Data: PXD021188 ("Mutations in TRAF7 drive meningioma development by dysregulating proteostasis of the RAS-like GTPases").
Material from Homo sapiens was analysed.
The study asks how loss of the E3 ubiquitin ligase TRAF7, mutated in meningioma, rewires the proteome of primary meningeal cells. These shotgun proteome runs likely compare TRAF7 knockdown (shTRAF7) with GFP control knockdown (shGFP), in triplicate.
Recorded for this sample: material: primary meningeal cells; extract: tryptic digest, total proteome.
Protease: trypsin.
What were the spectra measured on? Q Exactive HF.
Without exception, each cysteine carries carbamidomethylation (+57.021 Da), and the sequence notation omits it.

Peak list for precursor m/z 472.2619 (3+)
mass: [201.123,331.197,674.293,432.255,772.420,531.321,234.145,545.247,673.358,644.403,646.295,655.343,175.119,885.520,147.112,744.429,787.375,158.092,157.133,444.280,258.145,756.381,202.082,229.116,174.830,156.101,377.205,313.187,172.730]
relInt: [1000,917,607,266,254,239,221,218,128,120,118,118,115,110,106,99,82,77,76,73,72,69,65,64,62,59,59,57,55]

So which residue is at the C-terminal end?
K (lysine).

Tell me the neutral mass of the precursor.
1413.764 Da, obtained as 3 × (m/z − 1.00728).

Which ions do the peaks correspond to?
ion	m/z
y1	147.112
y2	234.145
y3	331.197
y4	444.280
b4	545.247
b5	674.293
b6	787.375
y3-H2O	313.187
a5	646.295

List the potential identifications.
1. RVCEEIAIIPSK [99%]

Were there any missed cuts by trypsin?
The peptide has 1, after R1.

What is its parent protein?
Small ribosomal subunit protein eS17 (RPS17, P08708), residues 33 to 44.

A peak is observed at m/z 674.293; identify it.
The signal at m/z 674.293 is annotated b5: the first 5 residues (RVCEE), charge 1+.

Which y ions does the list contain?
y1, y2, y3 and y4.